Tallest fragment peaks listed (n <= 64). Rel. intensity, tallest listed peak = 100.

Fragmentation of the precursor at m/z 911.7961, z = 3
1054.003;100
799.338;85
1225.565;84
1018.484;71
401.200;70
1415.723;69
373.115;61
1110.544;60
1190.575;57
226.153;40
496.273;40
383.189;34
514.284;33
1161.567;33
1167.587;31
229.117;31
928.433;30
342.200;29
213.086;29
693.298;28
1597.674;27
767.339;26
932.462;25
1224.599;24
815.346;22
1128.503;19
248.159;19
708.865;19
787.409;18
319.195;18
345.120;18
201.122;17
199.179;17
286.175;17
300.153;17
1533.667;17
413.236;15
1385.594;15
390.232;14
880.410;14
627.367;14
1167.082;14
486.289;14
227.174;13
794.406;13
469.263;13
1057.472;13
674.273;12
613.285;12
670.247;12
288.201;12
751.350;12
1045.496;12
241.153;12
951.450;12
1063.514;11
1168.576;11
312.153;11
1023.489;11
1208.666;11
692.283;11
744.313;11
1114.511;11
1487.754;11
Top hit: TALDLLAGDFETAPKPAAAATSC[+57.0215]AAATK, 99%
Molecular formula: C118H193N31O41S | Calculated mass: 2732.3691 Da | Precursor error: -1.0 ppm | Cleavages seen: 13 of 27 | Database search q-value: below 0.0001 | Protein: Calpastatin (cast, A0A671UB59) | Species: Sparus aurata | Measured neutral mass: 2732.366 Da | Residues the ladder does not order: T1-L3, G8-D9, F10-E11, T12-K15, P16-A18, A20-A24, T27-K28
Peak annotations:
248.159	y2
319.195	y3
390.232	y4
880.410	y9
951.450	y10
1190.575	y13
794.406	y17^2+
932.462	y19^2+
1018.484	y21^2+
1054.003	y22^2+
1110.544	y23^2+
1167.082	y24^2+
1224.599	y25^2+
286.175	b3
401.200	b4
514.284	b5
627.367	b6
1045.496	y22-NH3^2+
383.189	b4-H2O
496.273	b5-H2O
486.289	a5
199.179	internal LL-CO
201.122	internal LD-CO
226.153	internal PK
227.174	internal LL
229.117	internal LD
300.153	internal ALD
342.200	internal LDL
413.236	internal ALDL
1167.587	y24^2+ M+1

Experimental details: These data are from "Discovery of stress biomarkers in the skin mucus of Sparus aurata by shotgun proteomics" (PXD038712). In terms of species, the sample is from Sparus aurata. Conditions of this sample: material: skin mucus; treatment: hypoxia. Protease used: trypsin. What were the spectra measured on? Q Exactive.